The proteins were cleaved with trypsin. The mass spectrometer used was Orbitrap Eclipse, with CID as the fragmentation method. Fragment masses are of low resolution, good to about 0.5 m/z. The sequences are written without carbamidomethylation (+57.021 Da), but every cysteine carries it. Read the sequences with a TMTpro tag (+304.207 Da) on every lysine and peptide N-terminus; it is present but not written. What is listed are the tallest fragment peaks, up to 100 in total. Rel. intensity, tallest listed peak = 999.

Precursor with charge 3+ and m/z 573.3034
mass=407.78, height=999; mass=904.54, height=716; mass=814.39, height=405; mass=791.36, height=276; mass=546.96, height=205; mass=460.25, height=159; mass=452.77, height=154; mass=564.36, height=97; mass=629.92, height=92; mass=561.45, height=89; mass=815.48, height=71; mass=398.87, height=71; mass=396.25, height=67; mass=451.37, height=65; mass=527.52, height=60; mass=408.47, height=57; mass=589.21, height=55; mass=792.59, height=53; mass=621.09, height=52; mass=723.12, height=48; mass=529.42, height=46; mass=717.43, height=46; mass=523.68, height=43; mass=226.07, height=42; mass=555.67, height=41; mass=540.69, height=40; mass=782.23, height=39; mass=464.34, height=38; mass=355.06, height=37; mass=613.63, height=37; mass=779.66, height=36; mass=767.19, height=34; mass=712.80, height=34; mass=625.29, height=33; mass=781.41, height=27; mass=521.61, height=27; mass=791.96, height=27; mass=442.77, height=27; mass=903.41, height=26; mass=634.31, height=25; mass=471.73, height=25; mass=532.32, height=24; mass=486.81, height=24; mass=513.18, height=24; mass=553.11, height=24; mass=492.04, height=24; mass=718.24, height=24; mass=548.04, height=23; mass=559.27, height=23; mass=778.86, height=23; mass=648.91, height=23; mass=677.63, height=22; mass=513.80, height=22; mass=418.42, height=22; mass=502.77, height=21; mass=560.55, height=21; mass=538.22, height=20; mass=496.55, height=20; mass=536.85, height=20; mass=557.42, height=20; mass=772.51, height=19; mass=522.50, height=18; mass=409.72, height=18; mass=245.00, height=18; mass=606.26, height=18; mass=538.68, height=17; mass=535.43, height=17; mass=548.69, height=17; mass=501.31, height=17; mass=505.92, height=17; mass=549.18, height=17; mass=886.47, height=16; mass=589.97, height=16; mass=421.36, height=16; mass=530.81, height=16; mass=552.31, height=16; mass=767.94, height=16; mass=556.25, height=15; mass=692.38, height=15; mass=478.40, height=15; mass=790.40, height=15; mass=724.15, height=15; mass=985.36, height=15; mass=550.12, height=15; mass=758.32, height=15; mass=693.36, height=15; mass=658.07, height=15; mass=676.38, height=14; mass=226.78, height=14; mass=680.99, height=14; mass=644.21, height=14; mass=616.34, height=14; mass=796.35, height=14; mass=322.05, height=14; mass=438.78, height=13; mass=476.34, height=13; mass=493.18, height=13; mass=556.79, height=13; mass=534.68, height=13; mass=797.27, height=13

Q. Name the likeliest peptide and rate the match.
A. LEEDLPQEPTSR, probability 99%

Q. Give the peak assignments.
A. 460.25 [y4], 589.21 [y5], 717.43 [y6], 814.39 [y7], 407.78 [y7^2+], 464.34 [y8^2+], 418.42 [b1], 791.36 [b4], 904.54 [b5], 452.77 [b5^2+], 629.92 [b8^2+], 718.24 [y6 isotope], 815.48 [y7 isotope]

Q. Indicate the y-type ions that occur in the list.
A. y4, y5, y6, y7 and y8.